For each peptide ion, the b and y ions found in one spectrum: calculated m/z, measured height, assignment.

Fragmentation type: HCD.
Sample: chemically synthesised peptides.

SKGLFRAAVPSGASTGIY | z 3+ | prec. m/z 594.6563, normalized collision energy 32
• {137.081, 30} b3 2+
• {182.081, 1000} y1
• {216.134, 50} b2
• {295.165, 80} y2
• {416.245, 10} b8 2+
• {465.780, 70} b9 2+
• {514.306, 30} b10 2+
• {557.822, 30} b11 2+
• {586.333, 260} b12 2+
• {621.851, 300} b13 2+
• {665.367, 110} b14 2+
• {715.891, 40} b15 2+
• {744.402, 360} b16 2+
• {800.944, 70} b17 2+
• {831.484, 30} b8
• {930.552, 240} b9
• {1114.637, 10} b11
• {1171.658, 20} b12
• {1242.695, 30} b13
• {1487.797, 20} b16

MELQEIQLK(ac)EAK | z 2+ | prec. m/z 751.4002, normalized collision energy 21
• {147.113, 120} y1
• {218.150, 180} y2
• {261.090, 650} b2
• {347.193, 360} y3
• {374.174, 380} b3
• {502.233, 330} b4
• {517.298, 360} y4
• {564.817, 180} y9 2+
• {621.359, 1000} y10 2+
• {630.382, 330} y5
• {631.276, 390} b5
• {678.347, 20} b11 2+
• {685.880, 90} y11 2+
• {744.360, 330} b6
• {758.441, 730} y6
• {871.525, 650} y7
• {985.502, 160} b8
• {1000.567, 900} y8
• {1128.626, 620} y9
• {1155.608, 240} b9
• {1241.710, 400} y10
• {1284.650, 90} b10
• {1355.688, 120} b11
• {1370.753, 50} y11

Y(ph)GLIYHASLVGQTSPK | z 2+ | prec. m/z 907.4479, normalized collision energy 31
• {147.113, 220} y1
• {244.166, 1000} y2
• {301.058, 70} b2
• {331.198, 260} y3
• {414.142, 520} b3
• {432.245, 120} y4
• {527.227, 180} b4
• {562.807, 330} y11 2+
• {617.325, 350} y6
• {644.338, 260} y12 2+
• {700.880, 210} y13 2+
• {716.394, 190} y7
• {827.349, 350} b6
• {829.478, 140} y8
• {898.386, 500} b7
• {916.510, 370} y9
• {985.418, 60} b8
• {987.547, 610} y10
• {1098.502, 70} b9
• {1124.606, 600} y11
• {1197.570, 280} b10
• {1287.669, 450} y12
• {1382.650, 60} b12

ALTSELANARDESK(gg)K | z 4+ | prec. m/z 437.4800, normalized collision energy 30
• {147.113, 130} y1
• {185.128, 260} b2
• {286.176, 60} b3
• {389.251, 50} y2
• {438.730, 30} y6 2+
• {474.249, 200} y7 2+
• {476.283, 50} y3
• {502.251, 50} b5
• {531.270, 680} y8 2+
• {566.789, 1000} y9 2+
• {605.325, 40} y4
• {623.331, 780} y10 2+
• {687.852, 590} y11 2+
• {720.352, 30} y5
• {731.368, 420} y12 2+
• {781.892, 20} y13 2+
• {947.490, 10} y7
• {1061.533, 20} y8
• {1132.571, 10} y9

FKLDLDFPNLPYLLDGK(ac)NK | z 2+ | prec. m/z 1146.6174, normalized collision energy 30
• {147.113, 30} y1
• {261.156, 260} y2
• {276.171, 320} b2
• {389.255, 180} b3
• {431.261, 70} y3
• {488.283, 690} y4
• {504.282, 290} b4
• {602.324, 130} b10 2+
• {603.310, 390} y5
• {617.366, 250} b5
• {707.390, 20} y12 2+
• {716.394, 280} y6
• {732.393, 500} b6
• {780.925, 30} y13 2+
• {829.478, 210} y7
• {845.466, 10} b14 2+
• {879.461, 540} b7
• {976.514, 40} b8
• {992.541, 60} y8
• {1073.083, 30} y18 2+
• {1073.565, 150} b18 2+
• {1089.594, 1000} y9
• {1202.678, 140} y10
• {1203.641, 400} b10
• {1300.694, 40} b11
• {1316.721, 100} y11
• {1413.774, 850} y12
• {1463.757, 30} b12
• {1560.842, 250} y13
• {1576.841, 30} b13
• {1675.869, 110} y14
• {1689.925, 30} b14
• {1788.953, 20} y15
• {1804.952, 40} b15
• {1903.980, 30} y16

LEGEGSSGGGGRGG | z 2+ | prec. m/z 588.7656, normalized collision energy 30
• {243.134, 550} b2
• {300.155, 210} b3
• {403.205, 60} y5
• {429.198, 90} b4
• {460.226, 120} y6
• {467.702, 100} y12 2+
• {517.248, 360} y7
• {532.224, 90} y13 2+
• {604.280, 400} y8
• {691.312, 250} y9
• {748.333, 700} y10
• {877.376, 150} y11
• {934.397, 1000} y12
• {1063.440, 130} y13

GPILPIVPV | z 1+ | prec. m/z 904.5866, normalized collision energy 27
• {215.139, 90} y2
• {268.166, 80} b3
• {314.207, 30} y3
• {381.250, 130} b4
• {478.302, 40} b5
• {524.344, 290} y5
• {591.386, 120} b6
• {637.428, 40} y6
• {690.455, 1000} b7
• {787.508, 10} b8

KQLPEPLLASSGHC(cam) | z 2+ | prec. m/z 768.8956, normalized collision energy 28
• {179.048, 60} y1
• {257.161, 140} b2
• {316.107, 150} y2
• {370.245, 710} b3
• {373.129, 80} y3
• {460.161, 90} y4
• {467.298, 20} b4
• {471.229, 50} y9 2+
• {547.193, 210} y5
• {584.277, 90} y11 2+
• {596.340, 140} b5
• {618.230, 230} y6
• {640.819, 110} y12 2+
• {679.875, 130} b13 2+
• {704.848, 20} y13 2+
• {731.314, 120} y7
• {806.477, 40} b7
• {844.398, 20} y8
• {919.561, 60} b8
• {941.451, 440} y9
• {990.598, 40} b9
• {1070.494, 50} y10
• {1077.630, 20} b10
• {1164.662, 20} b11
• {1167.546, 1000} y11
• {1221.684, 60} b12
• {1280.630, 260} y12
• {1358.743, 10} b13
• {1408.689, 20} y13

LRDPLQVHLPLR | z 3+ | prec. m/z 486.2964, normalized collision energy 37
• {175.119, 480} y1
• {193.113, 30} b3 2+
• {193.132, 10} y3 2+
• {241.640, 30} b4 2+
• {270.192, 80} b2
• {288.203, 90} y2
• {298.182, 60} b5 2+
• {318.203, 220} y5 2+
• {362.211, 100} b6 2+
• {367.737, 20} y6 2+
• {385.219, 210} b3
• {385.256, 1000} y3
• {411.745, 20} b7 2+
• {480.275, 110} b8 2+
• {482.272, 260} b4
• {488.309, 10} y8 2+
• {498.340, 750} y4
• {536.835, 40} y9 2+
• {595.356, 550} b5
• {635.399, 620} y5
• {723.415, 600} b6
• {734.467, 210} y6
• {822.483, 330} b7
• {862.526, 80} y7
• {959.542, 20} b8
• {975.610, 10} y8
• {1072.663, 10} y9

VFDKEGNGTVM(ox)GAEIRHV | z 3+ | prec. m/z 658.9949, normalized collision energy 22
• {464.737, 500} y8 2+
• {626.287, 500} b12 2+
• {781.432, 500} y7
• {864.920, 1000} y16 2+

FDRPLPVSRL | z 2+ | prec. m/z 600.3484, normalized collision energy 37
• {132.102, 129} y1
• {263.103, 129} b2
• {288.203, 32} y2
• {363.700, 129} b6 2+
• {375.235, 32} y3
• {419.204, 452} b3
• {469.301, 807} y8 2+
• {474.303, 32} y4
• {526.814, 32} y9 2+
• {534.801, 258} b9 2+
• {571.356, 516} y5
• {629.341, 355} b5
• {684.440, 97} y6
• {781.493, 1000} y7
• {825.462, 194} b7
• {912.494, 161} b8

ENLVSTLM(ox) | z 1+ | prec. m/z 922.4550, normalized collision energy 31
• {166.053, 730} y1
• {244.093, 750} b2
• {279.137, 700} y2
• {357.177, 1000} b3
• {380.185, 150} y3
• {456.245, 250} b4
• {467.217, 260} y4
• {543.277, 50} b5
• {566.285, 40} y5
• {644.325, 40} b6

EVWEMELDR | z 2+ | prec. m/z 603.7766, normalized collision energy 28
• {175.119, 100} y1
• {229.118, 250} b2
• {290.146, 100} y2
• {403.230, 180} y3
• {415.198, 60} b3
• {489.721, 420} y7 2+
• {532.273, 370} y4
• {539.255, 20} y8 2+
• {544.240, 80} b4
• {663.313, 950} y5
• {792.356, 780} y6
• {978.435, 1000} y7

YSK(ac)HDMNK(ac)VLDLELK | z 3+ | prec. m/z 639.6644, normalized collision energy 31
• {147.113, 80} y1
• {251.103, 20} b2
• {260.197, 250} y2
• {337.151, 20} b5 2+
• {365.721, 20} y6 2+
• {389.239, 60} y3
• {459.692, 20} b7 2+
• {500.308, 20} y8 2+
• {502.324, 240} y4
• {544.745, 500} b8 2+
• {558.267, 70} b4
• {594.279, 70} b9 2+
• {617.350, 340} y5
• {673.294, 130} b5
• {730.435, 1000} y6
• {748.893, 50} y12 2+
• {804.334, 120} b6
• {829.503, 450} y7
• {833.945, 60} y13 2+
• {877.461, 100} y14 2+
• {918.377, 310} b7
• {999.608, 80} y8
• {1088.483, 190} b8
• {1187.551, 70} b9
• {1359.719, 20} y11